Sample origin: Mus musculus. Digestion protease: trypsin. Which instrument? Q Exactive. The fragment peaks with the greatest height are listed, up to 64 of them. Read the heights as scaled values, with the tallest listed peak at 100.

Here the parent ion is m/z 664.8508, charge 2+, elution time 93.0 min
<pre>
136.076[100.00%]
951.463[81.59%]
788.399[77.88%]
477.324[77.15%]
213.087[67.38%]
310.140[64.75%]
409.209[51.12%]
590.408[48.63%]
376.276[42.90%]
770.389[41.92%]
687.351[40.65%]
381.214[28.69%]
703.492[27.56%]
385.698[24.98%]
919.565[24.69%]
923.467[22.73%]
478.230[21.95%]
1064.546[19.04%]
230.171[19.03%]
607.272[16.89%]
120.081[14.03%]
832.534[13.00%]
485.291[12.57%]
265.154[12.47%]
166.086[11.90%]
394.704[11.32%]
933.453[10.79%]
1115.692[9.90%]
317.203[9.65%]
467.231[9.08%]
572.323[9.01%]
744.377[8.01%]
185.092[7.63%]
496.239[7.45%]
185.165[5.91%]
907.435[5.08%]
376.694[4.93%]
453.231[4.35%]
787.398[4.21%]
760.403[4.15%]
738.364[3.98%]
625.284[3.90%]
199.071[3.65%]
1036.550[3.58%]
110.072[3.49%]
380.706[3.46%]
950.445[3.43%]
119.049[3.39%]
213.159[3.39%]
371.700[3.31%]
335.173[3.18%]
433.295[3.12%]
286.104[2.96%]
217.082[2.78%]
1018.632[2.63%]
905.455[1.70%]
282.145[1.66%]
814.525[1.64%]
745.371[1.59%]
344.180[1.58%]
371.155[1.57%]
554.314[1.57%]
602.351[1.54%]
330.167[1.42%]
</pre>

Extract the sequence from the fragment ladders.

The precursor, m/z 664.8508 with charge state 2+, has neutral mass 1327.687 Da.

b-ion ladder, read starting at the N-terminus, from a single proton (1.007):
b1 317.203: +316.196 = S with the terminal +229.16
b3 485.291: +168.088 = a gap that could be A + P
b4 572.323: +87.032 = S
b5 687.351: +115.028 = D
b6 788.399: +101.048 = T
b7 951.463: +163.064 = Y
b8 1064.546: +113.083 = L/I
Gap between the last b ion and the whole peptide (MH+, less water): 246.14 = a gap that could be F + V

So far the sequence reads (+229.16)-S<gap 168.088>SDTYL<gap 246.14>, with masses in place of the unread parts. Any L could be I.

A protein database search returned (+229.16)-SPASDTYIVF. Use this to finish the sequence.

Gap 168.088 -> PA (168.090)
Gap 246.14 -> VF (246.137)
Peptide mass: 1327.686 Da (calculated).

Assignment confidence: 99%
What each peak is: {"136.076": "immonium Y", "951.463": "b7", "788.399": "b6", "770.389": "b6-H2O", "687.351": "b5", "923.467": "a7", "1064.546": "b8", "230.171": "cleaved tag", "120.081": "immonium F", "485.291": "b3", "265.154": "y2", "166.086": "y1", "933.453": "b7-H2O", "317.203": "b1", "572.323": "b4", "760.403": "a6", "1036.550": "a8", "371.155": "int. PASD", "554.314": "b4-H2O"}